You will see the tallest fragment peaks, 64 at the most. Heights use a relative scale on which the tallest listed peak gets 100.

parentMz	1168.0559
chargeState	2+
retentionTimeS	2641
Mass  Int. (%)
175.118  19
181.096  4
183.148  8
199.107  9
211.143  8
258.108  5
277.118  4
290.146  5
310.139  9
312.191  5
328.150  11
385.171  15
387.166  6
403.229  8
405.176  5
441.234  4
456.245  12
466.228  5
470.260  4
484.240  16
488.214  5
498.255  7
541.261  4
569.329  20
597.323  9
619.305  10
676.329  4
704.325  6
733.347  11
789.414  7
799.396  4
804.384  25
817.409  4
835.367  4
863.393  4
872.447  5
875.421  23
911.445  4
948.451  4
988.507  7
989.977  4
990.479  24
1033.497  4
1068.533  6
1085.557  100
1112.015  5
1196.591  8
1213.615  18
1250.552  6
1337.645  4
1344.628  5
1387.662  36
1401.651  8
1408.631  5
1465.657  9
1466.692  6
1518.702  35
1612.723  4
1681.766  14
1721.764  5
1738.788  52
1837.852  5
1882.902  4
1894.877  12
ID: LPTEGVGYMC(+71.04)QPLAANSEIDR
Confidence in the match: 90%
Modified residues: propionamide on C10; Elemental formula: C99H159N27O34S2; Calculated monoisotopic mass: 2334.0984 Da; Mass error: -0.5 ppm; Explained intensity: 79%; Order taken from the database: L1-P2, S17-E18
Labelled peaks: 175.118 [y1], 290.146 [y2], 403.229 [y3], 619.305 [y5], 733.347 [y6], 804.384 [y7], 875.421 [y8], 988.507 [y9], 1085.557 [y10], 1213.615 [y11], 1387.662 [y12], 1518.702 [y13], 1681.766 [y14], 1738.788 [y15], 1837.852 [y16], 1894.877 [y17], 211.143 [b2], 312.191 [b3], 441.234 [b4], 498.255 [b5], 597.323 [b6], 817.409 [b8], 948.451 [b9], 1250.552 [b11], 1068.533 [y10-NH3], 1196.591 [y11-NH3], 1721.764 [y15-NH3], 799.396 [b8-H2O], 183.148 [a2], 470.260 [a5], 569.329 [a6], 789.414 [a8], 181.096 [internal PT-H2O], 199.107 [internal PT], 310.139 [internal PTE-H2O], 328.150 [internal PTE], 385.171 [internal PTEG], 484.240 [internal PTEGV], 541.261 [internal PTEGVG]

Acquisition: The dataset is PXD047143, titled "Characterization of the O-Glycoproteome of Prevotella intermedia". The material is from Prevotella intermedia ATCC 25611 = DSM 20706. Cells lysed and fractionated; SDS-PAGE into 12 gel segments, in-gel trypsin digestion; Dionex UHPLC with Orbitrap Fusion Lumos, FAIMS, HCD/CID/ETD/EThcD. Experimental condition: strain: ATCC 25611. Digestion was done with trypsin. The instrument used was Orbitrap Fusion Lumos.